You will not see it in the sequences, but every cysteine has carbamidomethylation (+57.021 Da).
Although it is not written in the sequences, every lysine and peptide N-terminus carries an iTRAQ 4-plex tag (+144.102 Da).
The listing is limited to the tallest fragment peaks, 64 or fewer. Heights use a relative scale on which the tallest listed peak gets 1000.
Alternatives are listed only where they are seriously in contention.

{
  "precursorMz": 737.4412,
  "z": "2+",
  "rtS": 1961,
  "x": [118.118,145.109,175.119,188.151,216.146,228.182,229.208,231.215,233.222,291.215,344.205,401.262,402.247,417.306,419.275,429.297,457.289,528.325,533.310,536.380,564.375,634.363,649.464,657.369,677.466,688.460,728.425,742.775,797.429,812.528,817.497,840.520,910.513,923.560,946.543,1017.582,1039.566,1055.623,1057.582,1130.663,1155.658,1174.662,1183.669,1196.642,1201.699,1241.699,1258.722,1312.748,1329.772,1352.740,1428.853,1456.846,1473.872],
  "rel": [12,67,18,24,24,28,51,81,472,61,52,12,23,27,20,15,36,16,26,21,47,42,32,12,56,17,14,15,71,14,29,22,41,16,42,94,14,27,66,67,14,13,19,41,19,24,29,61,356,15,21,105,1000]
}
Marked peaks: 145.109 = intact tag, 175.119 = y(1), 188.151 = a(1), 216.146 = b(1), 344.205 = b(2), 429.297 = a(3), 457.289 = b(3), 528.325 = b(4), 657.369 = b(5), 688.460 = y(4), 728.425 = prec-H2O++, 817.497 = y(5), 946.543 = y(6), 1017.582 = y(7), 1130.663 = y(8), 1241.699 = y(9)-NH3, 1258.722 = y(9)
Match: AQLAEEQLKR (90%)
Theoretical neutral mass: 1472.8555 Da | Share of listed intensity explained: 16% | Cleavages seen: 7 of 9 | Residues whose order the peaks leave open: Q7-K9

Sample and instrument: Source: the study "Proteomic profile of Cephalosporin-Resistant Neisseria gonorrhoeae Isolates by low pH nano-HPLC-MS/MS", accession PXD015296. organism=Neisseria gonorrhoeae. The study compares the whole-cell proteomes of three extended-spectrum cephalosporin-resistant Neisseria gonorrhoeae clinical isolates with the susceptible reference strain ATCC 49226 to explore resistance mechanisms. All four strains were labelled with iTRAQ 4plex, mixed, and fractionated by high-pH reversed-phase chromatography before low-pH nano-LC-MS/MS. Sample conditions: material: cells; medium: GC agar; time: 20 h growth; extract: whole-cell lysate, tryptic peptides; itraq channels: reference strain ATCC 49226 (114) and three cephalosporin-resistant clinical isolates (115, 116, 117). Protease: trypsin. Acquired on Q Exactive.